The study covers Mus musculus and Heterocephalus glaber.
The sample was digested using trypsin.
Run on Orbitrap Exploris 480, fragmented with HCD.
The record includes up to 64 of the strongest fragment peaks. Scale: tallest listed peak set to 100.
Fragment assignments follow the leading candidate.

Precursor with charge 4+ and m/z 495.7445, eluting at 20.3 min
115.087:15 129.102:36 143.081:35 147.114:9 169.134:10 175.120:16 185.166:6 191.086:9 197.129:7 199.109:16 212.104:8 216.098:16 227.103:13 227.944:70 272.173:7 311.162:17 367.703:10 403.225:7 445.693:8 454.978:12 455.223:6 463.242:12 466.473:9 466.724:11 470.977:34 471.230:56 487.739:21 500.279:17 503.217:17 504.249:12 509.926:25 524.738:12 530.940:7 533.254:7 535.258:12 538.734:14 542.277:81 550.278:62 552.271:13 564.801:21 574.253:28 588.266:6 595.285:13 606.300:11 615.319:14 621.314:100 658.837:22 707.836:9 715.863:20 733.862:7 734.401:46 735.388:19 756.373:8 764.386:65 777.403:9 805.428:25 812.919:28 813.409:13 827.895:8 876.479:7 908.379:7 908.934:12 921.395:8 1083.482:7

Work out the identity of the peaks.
[(621.314, "y5"), (550.278, "y4"), (471.230, "y17^4+ isotope"), (734.401, "y6"), (470.977, "y17^4+"), (805.428, "y7"), (487.739, "y9-17^2+"), (311.162, "y5^2+"), (175.120, "y1"), (595.285, "y16^3+"), (552.271, "y15^3+"), (463.242, "y3"), (367.703, "y6^2+"), (169.134, "a2"), (827.895, "y15^2+"), (533.254, "y4-17"), (403.225, "y7^2+"), (197.129, "b2"), (733.862, "y13^2+"), (876.479, "y8"), (588.266, "b11^2+")]

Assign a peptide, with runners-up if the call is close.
{"VPESTKAEM(ox)DAAIASC(cam)KR": "near certain, 99%"}